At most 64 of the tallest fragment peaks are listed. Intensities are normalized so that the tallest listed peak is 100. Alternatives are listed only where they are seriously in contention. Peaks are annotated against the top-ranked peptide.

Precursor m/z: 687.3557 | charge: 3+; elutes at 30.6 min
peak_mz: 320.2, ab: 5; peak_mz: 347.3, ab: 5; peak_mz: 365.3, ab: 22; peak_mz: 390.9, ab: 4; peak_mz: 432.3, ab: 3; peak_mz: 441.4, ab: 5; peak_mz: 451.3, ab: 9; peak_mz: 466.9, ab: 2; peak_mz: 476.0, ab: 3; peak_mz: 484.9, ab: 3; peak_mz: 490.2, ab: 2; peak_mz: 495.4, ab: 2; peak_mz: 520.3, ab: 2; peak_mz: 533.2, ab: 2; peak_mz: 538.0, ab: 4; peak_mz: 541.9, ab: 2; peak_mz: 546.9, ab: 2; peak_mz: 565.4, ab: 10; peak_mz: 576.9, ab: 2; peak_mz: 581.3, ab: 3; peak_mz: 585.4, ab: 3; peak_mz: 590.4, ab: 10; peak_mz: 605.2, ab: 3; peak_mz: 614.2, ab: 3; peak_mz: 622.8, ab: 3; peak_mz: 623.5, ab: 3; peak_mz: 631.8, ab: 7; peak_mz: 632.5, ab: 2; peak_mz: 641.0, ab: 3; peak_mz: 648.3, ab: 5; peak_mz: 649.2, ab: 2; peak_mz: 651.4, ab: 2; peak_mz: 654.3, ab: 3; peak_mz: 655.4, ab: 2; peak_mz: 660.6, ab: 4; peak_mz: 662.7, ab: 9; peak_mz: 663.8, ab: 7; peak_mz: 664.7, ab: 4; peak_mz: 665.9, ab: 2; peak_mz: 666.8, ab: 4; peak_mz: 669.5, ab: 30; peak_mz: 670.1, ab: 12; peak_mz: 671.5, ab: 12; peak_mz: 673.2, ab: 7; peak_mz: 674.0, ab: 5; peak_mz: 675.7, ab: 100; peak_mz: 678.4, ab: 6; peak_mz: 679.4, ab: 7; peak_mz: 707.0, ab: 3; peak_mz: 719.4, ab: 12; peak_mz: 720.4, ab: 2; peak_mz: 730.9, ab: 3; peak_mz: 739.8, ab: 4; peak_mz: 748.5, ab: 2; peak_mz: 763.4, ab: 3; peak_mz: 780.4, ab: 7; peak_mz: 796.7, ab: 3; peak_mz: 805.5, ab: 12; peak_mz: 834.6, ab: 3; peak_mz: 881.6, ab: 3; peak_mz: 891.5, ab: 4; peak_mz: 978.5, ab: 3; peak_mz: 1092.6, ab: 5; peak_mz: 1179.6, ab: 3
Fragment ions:
y1 451.3
y2 565.4
y3 679.4
y4 780.4
y5 881.6
y8 2+ 585.4
y10 2+ 671.5
y11 2+ 707.0
b2 520.3
b3 648.3
b4 719.4
b6 891.5
b7 978.5
b8 1092.6
b9 1179.6
b9 2+ 590.4
b12 2+ 748.5
b13 2+ 805.5
y4-NH3 763.4
y10-H2O 2+ or y10-NH3 2+ 662.7
b3 isotope 649.2
b4 isotope 720.4
Proposed peptide: [+304.2071]-SQQAN[+0.9840]GSNSTTNNK[+304.2071]
Conf.: 95%
PTMs: a TMTpro tag on the N-terminus, deamidation on N5 and a TMTpro tag on K14
Chemical formula: C70[13C]14H140N22[15N]4O33
Monoisotopic mass: 2059.0427 Da
Mass error: +1.2 ppm
Matched intensity: 31%
Measured neutral mass: 2059.045 Da
Residues whose order the peaks leave open: S1-Q2, N5-G6

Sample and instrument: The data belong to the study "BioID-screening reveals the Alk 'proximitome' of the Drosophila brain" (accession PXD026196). The sample derives from Drosophila melanogaster. Sample conditions: material: larval brain; extract: streptavidin pull-down of biotinylated proteins. Cleaved with trypsin. Spectra were recorded on Orbitrap Fusion Lumos using CID fragmentation. The fragment scans are low resolution (about ±0.5 m/z).